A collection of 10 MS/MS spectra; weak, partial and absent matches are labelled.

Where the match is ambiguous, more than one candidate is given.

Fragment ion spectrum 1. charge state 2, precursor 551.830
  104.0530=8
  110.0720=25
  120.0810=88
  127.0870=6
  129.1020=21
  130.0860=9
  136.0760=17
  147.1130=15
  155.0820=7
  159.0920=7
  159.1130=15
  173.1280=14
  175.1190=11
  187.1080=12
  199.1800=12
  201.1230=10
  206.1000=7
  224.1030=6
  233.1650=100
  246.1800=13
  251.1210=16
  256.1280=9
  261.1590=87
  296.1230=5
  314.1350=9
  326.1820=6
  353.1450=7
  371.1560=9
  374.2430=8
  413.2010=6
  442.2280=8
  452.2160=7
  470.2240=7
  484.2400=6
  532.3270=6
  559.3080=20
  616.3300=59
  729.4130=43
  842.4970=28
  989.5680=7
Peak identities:
233.1650  a2
120.0810  imm(F)
261.1590  b2
616.3300  y6
729.4130  y7
842.4970  y8
129.1020  y1-H2O
559.3080  y5
147.1130  y1
246.1800  y2
314.1350  int(PSE)
130.0860  y1-NH3
371.1560  int(GPSE)
374.2430  b3
155.0820  int(GP)
989.5680  y9
413.2010  int(PSEV)
127.0870  int(GP-CO)
296.1230  int(PSE-H2O)
Leading candidate: IFILGPSEVK 99%

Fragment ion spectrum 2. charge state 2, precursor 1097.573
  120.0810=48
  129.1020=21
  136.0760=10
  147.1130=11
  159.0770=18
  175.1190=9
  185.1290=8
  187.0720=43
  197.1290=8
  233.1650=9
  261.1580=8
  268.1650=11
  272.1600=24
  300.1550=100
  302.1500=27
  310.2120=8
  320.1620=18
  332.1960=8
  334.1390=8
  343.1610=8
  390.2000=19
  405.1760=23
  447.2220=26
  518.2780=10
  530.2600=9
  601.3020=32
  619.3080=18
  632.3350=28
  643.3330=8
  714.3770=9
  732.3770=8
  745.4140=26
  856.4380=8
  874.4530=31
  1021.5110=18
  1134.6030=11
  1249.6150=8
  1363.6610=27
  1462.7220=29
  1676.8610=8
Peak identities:
300.1550  b3
120.0810  imm(F)
187.0720  b2
601.3020  b6-H2O
874.4530  y7
632.3350  y5
1363.6610  y11
302.1500  int(FAT-H2O)
745.4140  y6
447.2220  b4
272.1600  a3
129.1020  y1-H2O
390.2000  y3
320.1620  int(FAT)
619.3080  b6
1021.5110  y8
159.0770  a2
147.1130  y1
1134.6030  y9
714.3770  b7-H2O
233.1650  int(IF-CO)
185.1290  int(AI)
343.1610  int(NDL)
332.1960  int(AIF)
1676.8610  b15
856.4380  y7-H2O
261.1580  int(IF)
Leading candidate: DAIFATLVNDLFELNKQDK 99%

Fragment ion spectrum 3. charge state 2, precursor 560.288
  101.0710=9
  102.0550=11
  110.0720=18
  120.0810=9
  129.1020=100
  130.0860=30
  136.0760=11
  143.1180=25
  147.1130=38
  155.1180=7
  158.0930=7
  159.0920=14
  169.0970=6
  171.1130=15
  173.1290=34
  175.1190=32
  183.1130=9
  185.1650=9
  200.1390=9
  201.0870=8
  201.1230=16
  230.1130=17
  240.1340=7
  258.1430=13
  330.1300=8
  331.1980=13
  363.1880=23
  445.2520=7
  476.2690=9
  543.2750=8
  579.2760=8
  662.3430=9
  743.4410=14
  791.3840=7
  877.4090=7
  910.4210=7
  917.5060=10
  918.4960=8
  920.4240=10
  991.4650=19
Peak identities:
129.1020  y1-H2O
147.1130  y1
130.0860  y1-NH3
363.1880  y3
991.4650  y8
159.0920  imm(W)
258.1430  y2-H2O
102.0550  imm(E)
920.4240  y7
662.3430  y5
200.1390  b2
476.2690  y4
183.1130  b2-NH3
330.1300  int(AEE)
791.3840  y6
Leading candidate: KAEEWLSEK 99%

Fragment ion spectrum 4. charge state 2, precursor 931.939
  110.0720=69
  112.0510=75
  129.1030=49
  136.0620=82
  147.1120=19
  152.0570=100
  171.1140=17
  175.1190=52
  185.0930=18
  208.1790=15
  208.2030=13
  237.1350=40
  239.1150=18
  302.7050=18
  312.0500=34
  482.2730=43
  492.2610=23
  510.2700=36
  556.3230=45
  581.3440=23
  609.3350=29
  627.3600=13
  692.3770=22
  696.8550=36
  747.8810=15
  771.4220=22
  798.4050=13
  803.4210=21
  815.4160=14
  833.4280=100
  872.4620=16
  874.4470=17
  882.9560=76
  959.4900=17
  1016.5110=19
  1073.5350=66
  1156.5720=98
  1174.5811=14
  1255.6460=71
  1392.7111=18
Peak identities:
1156.5720  y14-H3PO4
882.9560  parent-H3PO4 2+
1255.6460  y15-H3PO4
110.0720  imm(H)
1073.5350  y13
175.1190  y1
556.3230  y6
482.2730  a5
237.1350  int(HV)
510.2700  b5
696.8550  y16-H3PO4 2+
609.3350  b6
492.2610  b5-H2O
581.3440  a6
692.3770  b7-H3PO4
771.4220  y9
1016.5110  y12
1392.7111  y16-H3PO4
239.1150  int(TH)
171.1140  b2
959.4900  y11
872.4620  y10
627.3600  y7
Leading candidate: GLTTHVT[+79.9663]GGSTGSAPAGGVR 99%

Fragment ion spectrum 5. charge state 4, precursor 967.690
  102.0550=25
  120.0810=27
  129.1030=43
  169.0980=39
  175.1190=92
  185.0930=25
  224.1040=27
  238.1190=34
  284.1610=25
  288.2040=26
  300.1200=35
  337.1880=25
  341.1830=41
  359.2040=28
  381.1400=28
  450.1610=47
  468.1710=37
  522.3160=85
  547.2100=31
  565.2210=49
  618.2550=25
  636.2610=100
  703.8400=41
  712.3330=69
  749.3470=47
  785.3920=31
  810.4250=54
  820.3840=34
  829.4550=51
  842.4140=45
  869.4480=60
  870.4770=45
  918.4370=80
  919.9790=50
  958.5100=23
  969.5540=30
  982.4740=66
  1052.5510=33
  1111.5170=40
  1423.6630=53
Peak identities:
636.2610  b7-H3PO4
175.1190  y1
522.3160  y4
712.3330  y13 2+
982.4740  y9
810.4250  y7
1423.6630  y13
749.3470  b8-H3PO4
341.1830  int(PDK)
1111.5170  y10
169.0980  int(PA)
468.1710  b5-H3PO4
820.3840  b9-H3PO4
381.1400  b4-H2O
288.2040  y2
185.0930  int(PS)
102.0550  imm(E)
Leading candidate: [-17.0265]-QGTES[+79.9663]PALATSSTPDKPASLAAGNEPSQEGDSSNPHIR 60% or [-17.0265]-QGT[+79.9663]ESPALATSSTPDKPASLAAGNEPSQEGDSSNPHIR 25%
Positional isomers that this scan does not fully resolve.

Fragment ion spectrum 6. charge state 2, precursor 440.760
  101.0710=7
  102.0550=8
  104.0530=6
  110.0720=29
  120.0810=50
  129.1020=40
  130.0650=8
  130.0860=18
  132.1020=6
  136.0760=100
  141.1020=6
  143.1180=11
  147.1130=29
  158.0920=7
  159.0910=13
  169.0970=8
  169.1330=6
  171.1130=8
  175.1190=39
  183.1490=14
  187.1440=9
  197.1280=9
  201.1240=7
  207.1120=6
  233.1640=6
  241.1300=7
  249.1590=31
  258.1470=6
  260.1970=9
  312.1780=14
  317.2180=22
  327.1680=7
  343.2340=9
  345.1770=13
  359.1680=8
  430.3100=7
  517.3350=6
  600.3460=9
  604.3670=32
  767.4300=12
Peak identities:
136.0760  imm(Y)
129.1020  y1-H2O
604.3670  y6
249.1590  a2
147.1130  y1
317.2180  y3
130.0860  y1-NH3
345.1770  int(SSIG)
767.4300  y7
143.1180  int(IG-CO)
260.1970  y2
171.1130  int(IG)
201.1240  int(SI)
517.3350  y5
258.1470  int(SIG)
Leading candidate: LYSSIGLK 99%

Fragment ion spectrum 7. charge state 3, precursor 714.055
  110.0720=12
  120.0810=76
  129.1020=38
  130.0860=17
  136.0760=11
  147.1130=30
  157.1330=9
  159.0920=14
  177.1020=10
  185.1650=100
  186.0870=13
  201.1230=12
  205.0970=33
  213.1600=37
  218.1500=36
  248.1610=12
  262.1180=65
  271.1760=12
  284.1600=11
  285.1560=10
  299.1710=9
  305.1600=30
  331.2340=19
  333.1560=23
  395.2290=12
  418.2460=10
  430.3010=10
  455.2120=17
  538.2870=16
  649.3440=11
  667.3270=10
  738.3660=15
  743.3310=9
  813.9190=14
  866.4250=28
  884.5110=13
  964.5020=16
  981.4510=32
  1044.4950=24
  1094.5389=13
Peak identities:
185.1650  a2
129.1020  y1-H2O
213.1600  b2
218.1500  y2
147.1130  y1
331.2340  y3
455.2120  int(DPLE)
130.0860  y1-NH3
964.5020  y18 2+
813.9190  y15 2+
884.5110  y8
201.1230  y2-NH3
430.3010  y4
Leading candidate: LVTSLASRPESDPLEDVIAK 90%

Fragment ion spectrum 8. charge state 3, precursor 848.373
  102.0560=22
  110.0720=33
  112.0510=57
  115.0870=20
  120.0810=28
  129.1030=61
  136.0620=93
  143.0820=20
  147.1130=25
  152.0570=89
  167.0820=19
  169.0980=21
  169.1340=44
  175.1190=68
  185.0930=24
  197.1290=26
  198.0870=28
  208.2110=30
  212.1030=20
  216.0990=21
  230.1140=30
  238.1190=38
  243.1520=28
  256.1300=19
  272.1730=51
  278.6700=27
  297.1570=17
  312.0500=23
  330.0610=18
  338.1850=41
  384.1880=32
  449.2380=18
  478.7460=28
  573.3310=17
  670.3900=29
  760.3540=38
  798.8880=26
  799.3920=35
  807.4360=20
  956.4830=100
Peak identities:
956.4830  y10
129.1030  y1-H2O
760.3540  y8
238.1190  int(PSA-H2O)
110.0720  imm(H)
478.7460  y10 2+
147.1130  y1
102.0560  imm(E)
143.0820  b2
115.0870  a2
256.1300  int(PSA)
449.2380  y5
Leading candidate: AAGS[+79.9663]LS[+79.9663]EKEGEPSALPVSSHGGSTK 20% or AAGS[+79.9663]LSEKEGEPS[+79.9663]ALPVSSHGGSTK 20% or AAGSLS[+79.9663]EKEGEPS[+79.9663]ALPVSSHGGSTK 20%
Positional isomers that this scan does not fully resolve.

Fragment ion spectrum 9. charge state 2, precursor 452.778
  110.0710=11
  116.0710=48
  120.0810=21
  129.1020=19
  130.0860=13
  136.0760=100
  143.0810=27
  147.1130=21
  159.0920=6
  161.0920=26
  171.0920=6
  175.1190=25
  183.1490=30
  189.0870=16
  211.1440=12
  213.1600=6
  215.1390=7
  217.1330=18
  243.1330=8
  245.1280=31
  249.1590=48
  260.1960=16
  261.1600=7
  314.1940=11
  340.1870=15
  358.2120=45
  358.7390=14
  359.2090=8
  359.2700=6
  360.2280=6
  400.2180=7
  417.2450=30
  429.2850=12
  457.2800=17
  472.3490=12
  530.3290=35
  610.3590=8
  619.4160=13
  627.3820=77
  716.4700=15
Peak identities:
358.2120  int(PFL)
161.0920  a2
147.1130  y1
120.0810  imm(F)
129.1020  y1-H2O
457.2800  int(PFLV)
260.1960  y2
189.0870  b2
716.4700  y6
358.7390  y6 2+
619.4160  y5
130.0860  y1-NH3
472.3490  y4
360.2280  int(FLV)
Leading candidate: STPFLVLK 99%

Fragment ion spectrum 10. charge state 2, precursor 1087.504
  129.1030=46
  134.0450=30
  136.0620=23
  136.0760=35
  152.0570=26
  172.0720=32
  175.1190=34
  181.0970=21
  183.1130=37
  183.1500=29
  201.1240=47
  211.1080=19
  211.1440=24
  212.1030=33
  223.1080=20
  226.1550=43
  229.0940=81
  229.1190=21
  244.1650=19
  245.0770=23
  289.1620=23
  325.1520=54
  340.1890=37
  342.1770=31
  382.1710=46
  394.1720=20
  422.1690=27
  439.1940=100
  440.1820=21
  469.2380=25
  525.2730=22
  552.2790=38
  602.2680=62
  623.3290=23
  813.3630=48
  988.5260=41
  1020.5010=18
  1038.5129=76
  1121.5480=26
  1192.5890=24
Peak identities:
439.1940  b5-H2O
229.0940  int(NGG)
1038.5129  y9
602.2680  y5
325.1520  b3-H2O
813.3630  y7
201.1240  a2
382.1710  b4-H2O
226.1550  int(PK)
552.2790  b6-H2O
340.1890  int(PLE)
212.1030  int(PN)
172.0720  int(NG)
342.1770  int(NGGL)
134.0450  y1
183.1500  int(PL-CO)
1121.5480  y10-H3PO4
1192.5890  y11-H3PO4
211.1440  int(PL)
245.0770  y2-H2O
440.1820  b5-NH3
229.1190  b2
211.1080  b2-H2O
1020.5010  y9-H2O
Leading candidate: EVNGGLASGVAT[+79.9663]PKPNPLEED 80% or EVNGGLAS[+79.9663]GVATPKPNPLEED 10%
Positional isomers that this scan does not fully resolve.

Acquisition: Species: Neurospora crassa. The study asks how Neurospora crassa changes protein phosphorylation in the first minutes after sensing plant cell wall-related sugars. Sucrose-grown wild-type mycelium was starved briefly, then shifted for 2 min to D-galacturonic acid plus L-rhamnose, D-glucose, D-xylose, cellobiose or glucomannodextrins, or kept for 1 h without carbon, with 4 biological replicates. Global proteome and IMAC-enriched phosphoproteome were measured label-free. Proteins were digested with trypsin. The mass spectrometer was Q Exactive.